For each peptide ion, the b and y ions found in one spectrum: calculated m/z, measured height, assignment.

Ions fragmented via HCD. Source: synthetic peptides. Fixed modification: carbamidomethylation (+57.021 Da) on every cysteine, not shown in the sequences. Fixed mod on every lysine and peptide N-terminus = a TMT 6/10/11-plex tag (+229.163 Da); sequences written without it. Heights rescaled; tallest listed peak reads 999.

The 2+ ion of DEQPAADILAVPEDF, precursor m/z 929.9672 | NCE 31
(166.086 50) = y(1);
(281.113 50) = y(2);
(345.197 40) = b(1);
(410.156 40) = y(3);
(474.240 30) = b(2);
(507.209 999) = y(4);
(602.298 210) = b(3);
(606.277 60) = y(5);
(770.388 60) = b(5);
(841.425 90) = b(6);
(956.452 450) = b(7);
(1069.536 210) = b(8);
(1182.620 230) = b(9);
(1253.657 509) = b(10);
(1352.726 500) = b(11)

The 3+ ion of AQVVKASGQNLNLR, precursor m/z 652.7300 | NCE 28
(175.119 889) = y(1);
(288.203 130) = y(2);
(301.207 529) = b(1);
(402.246 80) = y(3);
(429.266 320) = b(2);
(492.834 789) = b(5) 2+;
(515.330 70) = y(4);
(528.352 999) = b(6) 2+;
(571.869 539) = b(7) 2+;
(600.379 210) = b(8) 2+;
(627.403 100) = b(4);
(629.373 130) = y(5);
(664.409 220) = b(9) 2+;
(665.394 240) = y(10) 2+;
(714.928 210) = y(11) 2+;
(721.430 390) = b(10) 2+;
(764.462 180) = y(12) 2+;
(777.972 250) = b(11) 2+;
(814.453 100) = y(7);
(828.491 370) = y(13) 2+;
(834.994 400) = b(12) 2+;
(891.536 340) = b(13) 2+;
(972.522 100) = y(9)

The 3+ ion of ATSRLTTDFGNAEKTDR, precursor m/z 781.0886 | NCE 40
(175.119 999) = y(1);
(290.146 60) = y(2);
(301.207 180) = b(1);
(323.198 100) = b(4) 2+;
(374.729 110) = y(4) 2+;
(391.194 70) = y(3);
(402.255 120) = b(2);
(430.264 10) = b(6) 2+;
(474.769 50) = y(6) 2+;
(480.787 40) = b(7) 2+;
(489.287 100) = b(3);
(531.791 30) = y(7) 2+;
(538.301 649) = b(8) 2+;
(560.301 40) = y(8) 2+;
(611.835 40) = b(9) 2+;
(633.836 390) = y(9) 2+;
(640.346 40) = b(10) 2+;
(645.388 70) = b(4);
(697.367 70) = b(11) 2+;
(732.886 20) = b(12) 2+;
(748.451 80) = y(4);
(792.397 30) = y(12) 2+;
(797.407 50) = b(13) 2+;
(848.939 20) = y(13) 2+;
(877.494 30) = y(5);
(948.531 30) = y(6);
(1075.594 320) = b(8);
(1084.073 180) = b(16) 2+;
(1119.596 40) = y(8);
(1222.663 20) = b(9);
(1266.664 130) = y(9);
(1381.691 20) = y(10);
(1393.727 20) = b(11)

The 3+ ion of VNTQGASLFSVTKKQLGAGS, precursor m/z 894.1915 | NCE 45
(106.050 20) = y(1);
(163.071 40) = y(2);
(329.239 999) = b(1);
(404.214 20) = y(5);
(443.282 739) = b(2);
(544.329 410) = b(3);
(672.388 360) = b(4);
(729.409 460) = b(5);
(800.446 320) = b(6);
(887.478 370) = b(7);
(889.530 120) = y(7);
(896.522 30) = b(13) 2+;
(976.583 20) = y(15) 2+;
(1000.562 150) = b(8);
(1119.646 30) = y(18) 2+;
(1147.631 70) = b(9);
(1234.663 50) = b(10)

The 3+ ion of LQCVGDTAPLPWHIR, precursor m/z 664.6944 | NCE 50
(175.119 320) = y(1);
(288.203 120) = y(2);
(343.254 809) = b(1);
(354.701 20) = y(5) 2+;
(425.262 180) = y(3);
(471.313 999) = b(2);
(611.341 140) = y(4);
(631.344 679) = b(3);
(708.394 300) = y(5);
(730.412 120) = b(4);
(787.433 90) = b(5);
(821.478 40) = y(6);
(902.460 270) = b(6);
(918.531 130) = y(7);
(1003.508 30) = b(7)

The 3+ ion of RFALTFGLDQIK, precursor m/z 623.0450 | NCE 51
(193.639 170) = b(1) 2+;
(267.173 70) = b(2) 2+;
(302.692 150) = b(3) 2+;
(359.234 90) = b(4) 2+;
(376.276 999) = y(1);
(386.271 220) = b(1);
(409.758 90) = b(5) 2+;
(451.779 10) = y(6) 2+;
(483.292 60) = b(6) 2+;
(489.360 300) = y(2);
(511.803 90) = b(7) 2+;
(533.340 80) = b(2);
(604.377 140) = b(3);
(617.418 90) = y(3);
(625.858 40) = b(9) 2+;
(717.461 80) = b(4);
(732.445 70) = y(4);
(818.509 60) = b(5);
(902.551 20) = y(6);
(965.577 30) = b(6);
(1022.598 70) = b(7);
(1250.709 40) = b(9)

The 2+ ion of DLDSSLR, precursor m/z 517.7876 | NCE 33
(175.119 859) = y(1);
(288.203 60) = y(2);
(345.197 230) = b(1);
(375.235 20) = y(3);
(458.281 60) = b(2);
(462.267 999) = y(4);
(573.308 659) = b(3);
(577.294 40) = y(5);
(660.340 60) = b(4);
(690.378 110) = y(6);
(747.372 210) = b(5);
(860.456 90) = b(6)

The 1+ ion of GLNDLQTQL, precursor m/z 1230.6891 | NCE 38
(287.192 260) = b(1);
(400.276 150) = b(2);
(514.319 160) = b(3);
(629.346 999) = b(4);
(742.430 140) = b(5);
(870.488 90) = b(6);
(971.536 20) = b(7)

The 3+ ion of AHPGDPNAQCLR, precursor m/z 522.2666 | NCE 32
(175.119 50) = y(1);
(219.637 50) = b(2) 2+;
(268.163 30) = b(3) 2+;
(288.203 20) = y(2);
(296.674 120) = b(4) 2+;
(301.207 180) = b(1);
(354.187 769) = b(5) 2+;
(402.714 30) = b(6) 2+;
(429.716 340) = y(7) 2+;
(438.266 999) = b(2);
(448.234 90) = y(3);
(459.735 110) = b(7) 2+;
(487.230 20) = y(8) 2+;
(495.254 50) = b(8) 2+;
(559.283 40) = b(9) 2+;
(564.267 320) = y(10) 2+;
(576.292 150) = y(4);
(592.340 40) = b(4);
(647.329 220) = y(5);
(707.367 300) = b(5);
(761.372 180) = y(6);
(858.425 609) = y(7);
(973.452 70) = y(8);
(1030.474 70) = y(9);
(1127.526 20) = y(10)

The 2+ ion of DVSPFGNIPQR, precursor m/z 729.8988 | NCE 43
(175.119 400) = y(1);
(303.178 30) = y(2);
(345.197 999) = b(1);
(400.230 370) = y(3);
(444.266 320) = b(2);
(531.298 500) = b(3);
(627.357 20) = y(5);
(628.350 30) = b(4);
(684.379 70) = y(6);
(775.419 80) = b(5);
(831.447 40) = y(7);
(832.440 150) = b(6);
(928.500 170) = y(8);
(946.483 290) = b(7);
(1015.532 110) = y(9);
(1059.567 20) = b(8);
(1114.600 210) = y(10)

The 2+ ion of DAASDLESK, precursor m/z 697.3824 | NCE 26
(345.197 330) = b(1);
(376.276 140) = y(1);
(416.234 210) = b(2);
(463.308 470) = y(2);
(487.271 280) = b(3);
(574.303 110) = b(4);
(592.350 150) = y(3);
(689.330 999) = b(5);
(705.434 859) = y(4);
(802.414 140) = b(6);
(820.461 140) = y(5);
(907.493 250) = y(6);
(931.457 380) = b(7);
(978.531 220) = y(7);
(1018.489 90) = b(8);
(1049.568 290) = y(8)